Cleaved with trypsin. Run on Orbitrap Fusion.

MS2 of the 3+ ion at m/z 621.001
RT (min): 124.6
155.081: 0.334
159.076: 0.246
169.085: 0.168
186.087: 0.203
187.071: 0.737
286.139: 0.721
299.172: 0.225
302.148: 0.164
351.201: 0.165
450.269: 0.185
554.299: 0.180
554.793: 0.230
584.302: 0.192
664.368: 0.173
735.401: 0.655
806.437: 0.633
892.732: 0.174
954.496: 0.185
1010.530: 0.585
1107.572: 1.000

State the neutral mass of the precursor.
1859.981 Da. Working: subtract the proton mass 1.00728 from the m/z, then multiply by 3.

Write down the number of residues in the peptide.
Peptide length = 19 residues.

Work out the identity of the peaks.
y3 +GFK at 351.201, y4 +V at 450.269, y6 +DV at 664.368, y7 +A at 735.401, y8 +A at 806.437, y10 +GF at 1010.530, y11 +P at 1107.572, b2 +GE at 187.071, b3 +V at 286.139, b6 +LGQ at 584.302, a2 at 159.076, internal-PG at 155.081, internal-GQ at 186.087, internal-LGQ at 299.172, internal-PGF at 302.148

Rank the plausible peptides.
GEVLGQVAPGFAADVVGFK
Estimated confidence: 99%

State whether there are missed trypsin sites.
Missed cleavages: none.

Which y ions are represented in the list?
y3, y4, y6, y7, y8, y10 and y11.

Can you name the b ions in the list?
b2, b3 and b6.

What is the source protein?
Amidohydrolase-related domain-containing protein (CHLRE_16g679150v5, A8J3T4), residues 384 to 402.